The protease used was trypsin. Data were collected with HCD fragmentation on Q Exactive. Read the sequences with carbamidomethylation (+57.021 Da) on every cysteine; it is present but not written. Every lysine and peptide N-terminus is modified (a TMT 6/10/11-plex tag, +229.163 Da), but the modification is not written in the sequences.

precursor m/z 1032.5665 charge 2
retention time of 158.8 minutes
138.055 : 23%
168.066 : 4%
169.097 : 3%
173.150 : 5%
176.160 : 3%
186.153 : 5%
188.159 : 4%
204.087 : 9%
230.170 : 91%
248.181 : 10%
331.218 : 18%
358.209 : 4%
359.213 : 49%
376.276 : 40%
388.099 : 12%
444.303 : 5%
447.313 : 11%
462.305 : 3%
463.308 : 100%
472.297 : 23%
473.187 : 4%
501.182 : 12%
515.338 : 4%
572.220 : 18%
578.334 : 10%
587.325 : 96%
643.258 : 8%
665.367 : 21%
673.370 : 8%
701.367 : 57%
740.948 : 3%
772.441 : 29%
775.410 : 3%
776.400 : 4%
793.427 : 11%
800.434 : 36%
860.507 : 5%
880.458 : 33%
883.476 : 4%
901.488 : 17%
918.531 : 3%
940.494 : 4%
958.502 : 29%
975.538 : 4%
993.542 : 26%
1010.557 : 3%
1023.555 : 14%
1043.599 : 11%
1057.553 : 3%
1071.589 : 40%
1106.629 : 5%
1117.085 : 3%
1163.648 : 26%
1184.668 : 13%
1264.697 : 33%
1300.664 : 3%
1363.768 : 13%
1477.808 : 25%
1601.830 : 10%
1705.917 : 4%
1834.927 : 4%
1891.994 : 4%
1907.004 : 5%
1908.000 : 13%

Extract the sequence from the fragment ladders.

The precursor ion (m/z 1032.5665, charge 2+) has a neutral mass of 2063.118 Da.

y ions read from the C-terminal end; the starting point is water plus a proton (19.018):
y1 376.276: +357.258 = K(+229.16)
y2 463.308: +87.032 = S
y3 578.334: +115.026 = D
y4 665.367: +87.033 = S
y5 793.427: +128.060 = Q
y6 880.458: +87.031 = S
y7 993.542: +113.084 = L/I
y8 1106.629: +113.087 = L/I
y9 1163.648: +57.019 = G
y10 1264.697: +101.049 = T
y11 1363.768: +99.071 = V
y12 1477.808: +114.040 = N
y14 1705.917: +228.109 = a gap that fits D + L/I, or E + V, or M + P (order open)
Subtract the last y ion from the whole peptide (MH+): 358.21 = E with the terminal +229.16

b ions: N-terminus first, starting mass one proton (1.007):
b1 359.213: +358.206 = E with the terminal +229.16
b2 472.297: +113.084 = L/I
b3 587.325: +115.028 = D
b4 701.367: +114.042 = N
b5 800.434: +99.067 = V
b6 901.488: +101.054 = T
b7 958.502: +57.014 = G
b8 1071.589: +113.087 = L/I
b9 1184.668: +113.079 = L/I
b 1601.830: +417.162 = an unresolved gap
MH+ minus water minus the last b ion: 444.29 = a gap that fits K(+229.16) + S (order open)

The sequence assigned to this spectrum is ELDNVTGLLSQSDSK, and its computed mass is 2063.115 Da. The steps do not tell L from I, so the letters chosen there are not shown by the ladders.

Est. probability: 0.99
Annotation: 376.276 = y1 | 463.308 = y2 | 578.334 = y3 | 665.367 = y4 | 793.427 = y5 | 880.458 = y6 | 993.542 = y7 | 1106.629 = y8 | 1163.648 = y9 | 1264.697 = y10 | 1363.768 = y11 | 1477.808 = y12 | 1705.917 = y14 | 359.213 = b1 | 472.297 = b2 | 587.325 = b3 | 701.367 = b4 | 800.434 = b5 | 901.488 = b6 | 958.502 = b7 | 1071.589 = b8 | 1184.668 = b9 | 1601.830 = b13 | 775.410 = y5-H2O | 776.400 = y5-NH3 | 975.538 = y7-H2O | 883.476 = b6-H2O | 940.494 = b7-H2O | 331.218 = a1 | 444.303 = a2 | 673.370 = a4 | 772.441 = a5 | 1043.599 = a8 | 1023.555 = prec-H2O++ | 230.170 = intact tag